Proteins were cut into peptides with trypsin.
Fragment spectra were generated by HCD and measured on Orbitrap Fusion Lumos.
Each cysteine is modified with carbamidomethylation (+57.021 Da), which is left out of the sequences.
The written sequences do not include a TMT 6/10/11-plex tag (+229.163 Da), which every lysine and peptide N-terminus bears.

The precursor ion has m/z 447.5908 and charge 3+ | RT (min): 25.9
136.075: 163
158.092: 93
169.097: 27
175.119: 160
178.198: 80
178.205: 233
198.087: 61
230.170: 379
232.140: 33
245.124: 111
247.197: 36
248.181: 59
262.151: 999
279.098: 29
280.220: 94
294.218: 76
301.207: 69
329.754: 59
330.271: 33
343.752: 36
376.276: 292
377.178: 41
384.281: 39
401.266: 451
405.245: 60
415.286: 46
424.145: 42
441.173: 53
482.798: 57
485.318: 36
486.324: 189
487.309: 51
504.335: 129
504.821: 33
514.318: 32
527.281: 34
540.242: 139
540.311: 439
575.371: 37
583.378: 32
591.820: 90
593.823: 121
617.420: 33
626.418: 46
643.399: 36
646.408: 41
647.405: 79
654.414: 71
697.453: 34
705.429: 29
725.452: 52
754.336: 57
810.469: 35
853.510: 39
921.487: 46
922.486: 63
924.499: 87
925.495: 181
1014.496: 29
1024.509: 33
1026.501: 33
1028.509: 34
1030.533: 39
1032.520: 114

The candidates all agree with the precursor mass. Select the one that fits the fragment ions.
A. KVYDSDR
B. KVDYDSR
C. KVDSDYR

Candidate B, KVDYDSR. The number of matched b and y ions is 6 for A, 10 for B and 6 for C.

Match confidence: 99%
Fragment annotation: 262.151 -> y2, 401.266 -> b3++, 540.311 -> b5++, 230.170 -> tag ion, 136.075 -> immonium Y, 175.119 -> y1, 540.242 -> y4, 245.124 -> y2-NH3, 158.092 -> y1-NH3, 294.218 -> b1++, 482.798 -> b4++, 754.336 -> y6, 377.178 -> y3, 343.752 -> b2++, 279.098 -> internal DY